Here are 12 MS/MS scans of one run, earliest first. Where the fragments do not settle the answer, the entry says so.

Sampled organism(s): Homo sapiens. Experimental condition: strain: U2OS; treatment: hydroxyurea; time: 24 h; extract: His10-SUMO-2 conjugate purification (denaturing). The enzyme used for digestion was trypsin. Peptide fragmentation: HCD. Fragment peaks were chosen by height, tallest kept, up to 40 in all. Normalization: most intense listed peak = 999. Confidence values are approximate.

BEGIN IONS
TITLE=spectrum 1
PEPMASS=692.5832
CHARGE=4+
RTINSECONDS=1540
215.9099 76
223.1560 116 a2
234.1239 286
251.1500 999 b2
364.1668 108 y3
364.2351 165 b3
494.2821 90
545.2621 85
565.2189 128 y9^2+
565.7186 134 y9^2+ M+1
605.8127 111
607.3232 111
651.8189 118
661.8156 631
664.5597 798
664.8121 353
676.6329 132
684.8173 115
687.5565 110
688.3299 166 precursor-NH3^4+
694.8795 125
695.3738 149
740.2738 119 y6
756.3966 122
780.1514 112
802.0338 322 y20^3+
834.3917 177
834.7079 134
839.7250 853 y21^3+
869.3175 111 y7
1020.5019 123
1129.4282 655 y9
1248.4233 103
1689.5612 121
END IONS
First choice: LHLTQHLRTHSGEKPYEC[Carbamidomethyl]SEC[Carbamidomethyl]GK
Confidence in the match: 0.90
Modifications: carbamidomethylation on C18 and carbamidomethylation on C21 | Intensity explained: 48% | Observed mass: 2766.304 Da

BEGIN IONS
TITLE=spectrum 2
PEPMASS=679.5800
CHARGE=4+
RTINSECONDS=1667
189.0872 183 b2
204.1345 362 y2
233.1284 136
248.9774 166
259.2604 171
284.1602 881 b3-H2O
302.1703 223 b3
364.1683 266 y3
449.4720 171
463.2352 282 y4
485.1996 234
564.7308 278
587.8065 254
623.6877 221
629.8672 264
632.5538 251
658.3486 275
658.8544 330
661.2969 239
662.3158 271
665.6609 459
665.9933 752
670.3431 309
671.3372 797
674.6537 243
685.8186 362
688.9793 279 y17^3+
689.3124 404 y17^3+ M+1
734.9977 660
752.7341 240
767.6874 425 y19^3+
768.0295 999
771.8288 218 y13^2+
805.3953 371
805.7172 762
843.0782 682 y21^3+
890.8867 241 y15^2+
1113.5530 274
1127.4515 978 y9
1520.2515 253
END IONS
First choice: STLIVHQRTHTGEKPYEC[Carbamidomethyl]DVC[Carbamidomethyl]GK
Confidence in the match: 0.90
Modifications: carbamidomethylation on C18 and carbamidomethylation on C21 | Intensity explained: 36% | Observed mass: 2714.291 Da

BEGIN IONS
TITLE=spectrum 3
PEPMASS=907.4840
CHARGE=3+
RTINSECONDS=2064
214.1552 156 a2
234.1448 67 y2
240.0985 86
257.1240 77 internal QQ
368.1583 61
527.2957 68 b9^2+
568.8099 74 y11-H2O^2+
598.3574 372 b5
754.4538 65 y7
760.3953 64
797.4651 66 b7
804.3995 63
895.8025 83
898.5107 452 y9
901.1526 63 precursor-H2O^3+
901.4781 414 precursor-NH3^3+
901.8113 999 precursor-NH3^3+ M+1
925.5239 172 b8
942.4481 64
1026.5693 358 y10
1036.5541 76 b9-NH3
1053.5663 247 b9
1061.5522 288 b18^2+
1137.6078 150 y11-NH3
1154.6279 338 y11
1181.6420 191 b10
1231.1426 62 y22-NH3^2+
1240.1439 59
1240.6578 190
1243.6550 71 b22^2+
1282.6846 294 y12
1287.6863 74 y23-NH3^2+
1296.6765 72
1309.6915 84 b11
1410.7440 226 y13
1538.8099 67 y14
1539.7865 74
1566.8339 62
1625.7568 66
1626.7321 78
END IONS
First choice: QISLRQAQQQQQQQQGSRPPGLSK selected as M+1
Confidence in the match: 0.90
Modifications: none | Intensity explained: 85% | Observed mass: 2719.430 Da (M+1 peak)

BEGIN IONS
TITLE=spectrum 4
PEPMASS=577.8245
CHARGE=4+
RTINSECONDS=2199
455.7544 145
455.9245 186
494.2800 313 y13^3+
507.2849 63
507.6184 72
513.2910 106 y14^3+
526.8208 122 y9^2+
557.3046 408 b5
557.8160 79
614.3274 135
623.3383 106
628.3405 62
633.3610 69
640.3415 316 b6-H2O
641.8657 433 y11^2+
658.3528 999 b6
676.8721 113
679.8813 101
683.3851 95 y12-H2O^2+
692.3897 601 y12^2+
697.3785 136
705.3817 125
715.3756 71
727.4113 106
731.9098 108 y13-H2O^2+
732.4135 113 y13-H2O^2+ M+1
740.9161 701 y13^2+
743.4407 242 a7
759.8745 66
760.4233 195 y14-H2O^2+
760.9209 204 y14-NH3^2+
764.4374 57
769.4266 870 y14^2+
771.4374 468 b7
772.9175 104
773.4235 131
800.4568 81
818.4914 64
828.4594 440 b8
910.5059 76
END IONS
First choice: ARITDTIGPTETSIAPRQRPK
Confidence in the match: 0.90
Modifications: none | Intensity explained: 76% | Observed mass: 2307.269 Da

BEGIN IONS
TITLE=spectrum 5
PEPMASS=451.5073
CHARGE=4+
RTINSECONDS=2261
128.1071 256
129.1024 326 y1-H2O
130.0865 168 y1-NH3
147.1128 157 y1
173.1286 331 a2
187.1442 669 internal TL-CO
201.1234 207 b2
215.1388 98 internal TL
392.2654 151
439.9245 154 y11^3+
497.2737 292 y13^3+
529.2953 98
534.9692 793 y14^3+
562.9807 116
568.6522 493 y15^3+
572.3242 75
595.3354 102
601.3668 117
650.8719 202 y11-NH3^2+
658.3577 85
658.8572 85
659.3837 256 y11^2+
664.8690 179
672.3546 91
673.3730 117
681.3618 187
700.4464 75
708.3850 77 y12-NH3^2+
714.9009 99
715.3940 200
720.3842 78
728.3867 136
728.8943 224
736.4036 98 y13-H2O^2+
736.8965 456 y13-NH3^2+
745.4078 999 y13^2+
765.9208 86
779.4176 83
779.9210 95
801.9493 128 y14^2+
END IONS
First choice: VTLGDTLTRRSISQQK
Confidence in the match: 0.90
Modifications: none | Intensity explained: 68% | Observed mass: 1802.000 Da

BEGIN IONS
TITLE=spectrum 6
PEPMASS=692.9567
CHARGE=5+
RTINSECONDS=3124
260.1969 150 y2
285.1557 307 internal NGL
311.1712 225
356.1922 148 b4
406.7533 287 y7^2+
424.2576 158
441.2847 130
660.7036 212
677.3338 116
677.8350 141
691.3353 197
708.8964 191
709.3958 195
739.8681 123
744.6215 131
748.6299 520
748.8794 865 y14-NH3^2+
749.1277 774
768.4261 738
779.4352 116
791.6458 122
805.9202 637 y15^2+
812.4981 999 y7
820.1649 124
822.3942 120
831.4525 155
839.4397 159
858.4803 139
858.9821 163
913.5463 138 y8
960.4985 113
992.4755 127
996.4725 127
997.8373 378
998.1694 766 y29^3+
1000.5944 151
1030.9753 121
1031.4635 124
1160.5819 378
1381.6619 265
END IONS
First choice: LANGLPLGRAAGTDSFN[Deamidated]GHPPQGC[Carbamidomethyl]ASTPVARELK
Confidence in the match: 0.35
Competing matches: LANGLPLGRAAGTDSFNGHPPQGC[Carbamidomethyl]ASTPVARELK selected as M+1 0.20; other 0.45
A deamidated peptide is hard to tell from a heavier isotope of the unmodified one.
Observed mass: 3459.747 Da

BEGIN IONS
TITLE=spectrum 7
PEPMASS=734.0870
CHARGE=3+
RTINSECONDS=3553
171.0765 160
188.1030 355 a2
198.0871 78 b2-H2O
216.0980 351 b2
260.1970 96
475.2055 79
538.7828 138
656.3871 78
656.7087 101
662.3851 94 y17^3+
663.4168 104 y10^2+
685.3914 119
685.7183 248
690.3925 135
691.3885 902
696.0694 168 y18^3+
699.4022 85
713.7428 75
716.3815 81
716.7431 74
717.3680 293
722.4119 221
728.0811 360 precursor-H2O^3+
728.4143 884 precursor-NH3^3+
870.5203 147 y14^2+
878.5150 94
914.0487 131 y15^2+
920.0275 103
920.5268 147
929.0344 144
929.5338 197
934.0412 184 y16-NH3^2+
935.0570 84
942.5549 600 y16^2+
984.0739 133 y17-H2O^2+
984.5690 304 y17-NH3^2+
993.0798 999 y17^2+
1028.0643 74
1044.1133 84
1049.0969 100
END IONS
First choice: NTTGSTIAEIRRLRIEIEK
Confidence in the match: 0.90
Modifications: none | Intensity explained: 56% | Observed mass: 2199.239 Da

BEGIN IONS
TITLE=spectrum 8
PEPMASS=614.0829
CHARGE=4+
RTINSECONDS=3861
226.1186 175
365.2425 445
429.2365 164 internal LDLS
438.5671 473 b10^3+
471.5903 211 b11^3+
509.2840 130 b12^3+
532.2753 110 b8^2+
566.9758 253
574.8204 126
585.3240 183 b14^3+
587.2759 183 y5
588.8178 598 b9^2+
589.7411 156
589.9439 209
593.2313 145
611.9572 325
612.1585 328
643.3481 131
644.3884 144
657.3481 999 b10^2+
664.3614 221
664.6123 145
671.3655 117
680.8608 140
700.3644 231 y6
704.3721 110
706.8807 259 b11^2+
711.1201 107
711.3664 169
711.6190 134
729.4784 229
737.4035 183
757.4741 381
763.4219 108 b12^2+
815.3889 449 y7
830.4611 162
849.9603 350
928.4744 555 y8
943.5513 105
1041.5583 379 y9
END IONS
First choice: RPSRQFQYLHVLLDLSSHEK
Confidence in the match: 0.90
Modifications: none | Intensity explained: 50% | Observed mass: 2452.302 Da

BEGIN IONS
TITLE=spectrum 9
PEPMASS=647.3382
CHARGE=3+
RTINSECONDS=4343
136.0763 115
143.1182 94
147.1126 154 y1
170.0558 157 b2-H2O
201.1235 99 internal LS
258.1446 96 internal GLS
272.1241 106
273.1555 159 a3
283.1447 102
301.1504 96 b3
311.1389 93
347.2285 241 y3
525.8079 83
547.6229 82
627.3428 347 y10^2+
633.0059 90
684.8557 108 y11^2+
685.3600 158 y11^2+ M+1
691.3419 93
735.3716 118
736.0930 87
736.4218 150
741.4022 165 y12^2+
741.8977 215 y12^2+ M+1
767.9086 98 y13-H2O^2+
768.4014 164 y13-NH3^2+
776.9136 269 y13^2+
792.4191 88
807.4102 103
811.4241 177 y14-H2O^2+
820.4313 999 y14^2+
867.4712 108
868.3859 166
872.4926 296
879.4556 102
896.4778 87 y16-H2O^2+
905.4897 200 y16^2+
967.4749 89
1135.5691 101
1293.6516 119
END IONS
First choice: [Carbamyl]-SGLSALDHIRHFTDSLK
Confidence in the match: 0.99
Modifications: carbamylation on the N-terminus | Intensity explained: 63% | Observed mass: 1938.993 Da

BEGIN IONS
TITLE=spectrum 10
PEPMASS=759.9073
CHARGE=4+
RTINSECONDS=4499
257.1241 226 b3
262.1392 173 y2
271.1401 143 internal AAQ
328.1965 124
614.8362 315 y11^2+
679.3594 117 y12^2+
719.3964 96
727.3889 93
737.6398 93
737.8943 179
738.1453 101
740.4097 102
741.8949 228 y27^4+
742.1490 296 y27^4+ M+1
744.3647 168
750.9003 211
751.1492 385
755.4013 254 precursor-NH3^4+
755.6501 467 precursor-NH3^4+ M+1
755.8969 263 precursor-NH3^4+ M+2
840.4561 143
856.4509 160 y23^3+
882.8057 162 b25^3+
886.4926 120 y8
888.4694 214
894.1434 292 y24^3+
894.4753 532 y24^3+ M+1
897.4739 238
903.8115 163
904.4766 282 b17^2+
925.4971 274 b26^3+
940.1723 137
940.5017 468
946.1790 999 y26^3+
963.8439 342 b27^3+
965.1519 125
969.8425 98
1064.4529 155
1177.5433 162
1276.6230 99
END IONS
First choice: AQGVLAAQARAEQLRDEARDLLQAAQDK selected as M+1
Confidence in the match: 0.90
Modifications: none | Intensity explained: 61% | Observed mass: 3035.600 Da (M+1 peak)

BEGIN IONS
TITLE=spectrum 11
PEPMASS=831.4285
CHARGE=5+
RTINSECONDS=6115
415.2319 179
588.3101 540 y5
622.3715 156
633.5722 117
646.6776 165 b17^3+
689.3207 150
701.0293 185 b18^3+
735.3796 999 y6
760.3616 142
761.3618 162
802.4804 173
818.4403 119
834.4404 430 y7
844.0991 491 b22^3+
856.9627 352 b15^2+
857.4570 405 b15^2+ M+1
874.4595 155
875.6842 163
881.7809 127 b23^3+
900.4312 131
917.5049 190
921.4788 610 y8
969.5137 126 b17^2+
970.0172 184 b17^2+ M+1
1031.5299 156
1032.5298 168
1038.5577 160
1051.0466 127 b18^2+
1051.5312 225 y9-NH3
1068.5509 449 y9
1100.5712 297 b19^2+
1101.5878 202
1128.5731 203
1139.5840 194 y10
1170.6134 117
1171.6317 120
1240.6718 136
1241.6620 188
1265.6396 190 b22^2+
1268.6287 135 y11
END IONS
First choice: VRFAC[Carbamidomethyl]HSASLTVRNLPQYVSNELLEEAFSVFGQVER
Confidence in the match: 0.90
Modifications: carbamidomethylation on C5 | Intensity explained: 65% | Observed mass: 4152.106 Da

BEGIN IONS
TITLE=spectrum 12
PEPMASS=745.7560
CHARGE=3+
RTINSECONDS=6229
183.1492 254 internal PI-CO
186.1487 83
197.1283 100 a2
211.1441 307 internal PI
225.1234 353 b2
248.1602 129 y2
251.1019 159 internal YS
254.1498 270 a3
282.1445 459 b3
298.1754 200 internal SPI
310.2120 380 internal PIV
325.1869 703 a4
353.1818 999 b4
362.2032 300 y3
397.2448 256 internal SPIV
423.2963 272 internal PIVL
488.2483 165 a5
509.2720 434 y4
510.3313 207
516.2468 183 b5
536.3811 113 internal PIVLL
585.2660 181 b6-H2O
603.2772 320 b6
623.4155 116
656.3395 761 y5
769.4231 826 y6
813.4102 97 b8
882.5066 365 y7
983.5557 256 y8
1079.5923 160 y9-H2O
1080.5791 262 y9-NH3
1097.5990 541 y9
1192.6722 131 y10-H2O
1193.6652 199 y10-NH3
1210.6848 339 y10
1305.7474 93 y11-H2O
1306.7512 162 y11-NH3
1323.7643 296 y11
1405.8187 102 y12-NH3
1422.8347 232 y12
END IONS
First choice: [Gln->pyro-Glu]-QLGAYSPIVLLNTLLFFNTK
Confidence in the match: 0.99
Modifications: cyclisation to pyroglutamate on the N-terminus | Intensity explained: 97% | Observed mass: 2234.246 Da